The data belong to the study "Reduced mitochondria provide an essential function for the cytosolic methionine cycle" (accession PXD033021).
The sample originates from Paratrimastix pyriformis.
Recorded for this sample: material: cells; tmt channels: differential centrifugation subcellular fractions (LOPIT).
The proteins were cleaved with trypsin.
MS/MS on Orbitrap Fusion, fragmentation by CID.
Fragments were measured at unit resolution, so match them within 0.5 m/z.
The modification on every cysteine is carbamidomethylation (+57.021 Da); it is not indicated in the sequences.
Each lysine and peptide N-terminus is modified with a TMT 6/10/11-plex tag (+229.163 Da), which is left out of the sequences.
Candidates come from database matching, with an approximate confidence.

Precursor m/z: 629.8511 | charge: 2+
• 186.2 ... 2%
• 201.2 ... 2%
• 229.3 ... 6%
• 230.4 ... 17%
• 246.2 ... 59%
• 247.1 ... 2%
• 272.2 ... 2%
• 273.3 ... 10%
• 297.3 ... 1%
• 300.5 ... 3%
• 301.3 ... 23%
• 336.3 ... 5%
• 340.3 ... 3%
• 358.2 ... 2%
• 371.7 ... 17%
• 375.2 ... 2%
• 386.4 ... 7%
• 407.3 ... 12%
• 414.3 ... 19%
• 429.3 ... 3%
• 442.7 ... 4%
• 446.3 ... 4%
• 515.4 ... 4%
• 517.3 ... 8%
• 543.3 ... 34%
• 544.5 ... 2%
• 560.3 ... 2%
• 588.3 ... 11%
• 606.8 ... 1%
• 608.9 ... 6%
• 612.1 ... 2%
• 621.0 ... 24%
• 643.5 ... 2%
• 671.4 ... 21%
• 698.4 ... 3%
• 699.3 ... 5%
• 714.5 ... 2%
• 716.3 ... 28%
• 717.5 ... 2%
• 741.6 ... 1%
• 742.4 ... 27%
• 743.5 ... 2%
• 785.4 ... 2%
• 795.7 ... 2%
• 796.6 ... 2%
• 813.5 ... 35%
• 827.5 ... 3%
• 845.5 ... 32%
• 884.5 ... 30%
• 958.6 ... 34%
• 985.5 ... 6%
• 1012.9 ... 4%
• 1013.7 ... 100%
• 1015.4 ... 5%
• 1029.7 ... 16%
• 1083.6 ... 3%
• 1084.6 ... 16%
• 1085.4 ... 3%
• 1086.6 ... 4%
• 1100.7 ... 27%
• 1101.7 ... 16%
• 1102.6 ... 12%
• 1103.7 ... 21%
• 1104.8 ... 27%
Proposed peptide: AIEQAAAEAR
Probability correct: 99%
Mods: only the fixed ones; Monoisotopic mass: 1257.6880 Da; Error: -0.3 ppm; Backbone bonds with an ion: 9 of 9; From protein: V-type proton ATPase subunit D 1 (PAPYR_7189, A0ABQ8UDL9); Position in protein: 201-210; Species: Paratrimastix pyriformis
Peak annotations: y2 = 246.2, y3 = 375.2, y4 = 446.3, y5 = 517.3, y6 = 588.3, y7 = 716.3, y8 = 845.5, y9 = 958.6, b1 = 301.3, b2 = 414.3, b3 = 543.3, b4 = 671.4, b5 = 742.4, b6 = 813.5, b7 = 884.5, b8 = 1013.7, b9 = 1084.6, y3-NH3 = 358.2, y4-NH3 = 429.3, y7-H2O = 698.4, y7-NH3 = 699.3, y8-H2O = 827.5, a1 = 273.3, a2 = 386.4, a3 = 515.4, a4 = 643.5, a5 = 714.5, a8 = 985.5, precursor-H2O++ = 621.0, b3 isotope = 544.5, y7 isotope = 717.5, b5 isotope = 743.5